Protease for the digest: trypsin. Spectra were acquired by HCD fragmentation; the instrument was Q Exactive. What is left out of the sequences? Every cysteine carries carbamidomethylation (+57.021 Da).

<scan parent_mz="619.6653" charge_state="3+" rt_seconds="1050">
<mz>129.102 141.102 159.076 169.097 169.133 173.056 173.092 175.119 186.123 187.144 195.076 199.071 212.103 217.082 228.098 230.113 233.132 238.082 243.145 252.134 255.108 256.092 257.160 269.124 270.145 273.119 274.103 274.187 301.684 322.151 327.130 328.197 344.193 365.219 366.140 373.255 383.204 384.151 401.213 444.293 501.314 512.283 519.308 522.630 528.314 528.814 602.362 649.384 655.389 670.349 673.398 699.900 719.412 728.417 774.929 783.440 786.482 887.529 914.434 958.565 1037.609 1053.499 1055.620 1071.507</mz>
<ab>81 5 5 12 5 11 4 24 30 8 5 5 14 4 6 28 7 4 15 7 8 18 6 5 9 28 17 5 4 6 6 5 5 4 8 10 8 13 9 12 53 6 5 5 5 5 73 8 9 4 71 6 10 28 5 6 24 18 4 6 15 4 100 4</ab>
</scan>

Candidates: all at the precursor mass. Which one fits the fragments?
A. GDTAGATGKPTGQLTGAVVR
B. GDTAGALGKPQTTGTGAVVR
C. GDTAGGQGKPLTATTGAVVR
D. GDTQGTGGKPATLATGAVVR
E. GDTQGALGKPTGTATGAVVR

Answer: D
Matching b and y ions: 10 for A, 10 for B, 11 for C, 19 for D and 12 for E.

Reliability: almost certain, 99%
Peaks accounted for:
- 141.102: PA-28 internal
- 159.076: GT internal
- 169.097: PA internal
- 173.056: b2
- 173.092: AT internal
- 175.119: y1
- 186.123: GK internal
- 199.071: DT-18 internal
- 212.103: TQ-18 internal
- 217.082: DT internal
- 230.113: TQ internal
- 243.145: GGK internal
- 252.134: PAT-18 internal
- 256.092: b3-18
- 257.160: y2-17
- 270.145: PAT internal
- 273.119: GTGG internal
- 274.103: b3
- 274.187: y2
- 301.684: y6(2+)
- 328.197: y7-18(2+)
- 344.193: TGGK internal
- 373.255: y3
- 384.151: b4-18
- 444.293: y4
- 501.314: y5
- 519.308: y11-18(2+)
- 528.314: y11(2+)
- 528.814: y11(2+)+i
- 602.362: y6
- 649.384: y14(2+)
- 655.389: y7-18
- 673.398: y7
- 699.900: y15(2+)
- 719.412: y16-18(2+)
- 728.417: y16(2+)
- 783.440: y17-18(2+)
- 786.482: y8
- 887.529: y9
- 958.565: y10
- 1037.609: y11-18
- 1053.499: b12-18
- 1055.620: y11
- 1071.507: b12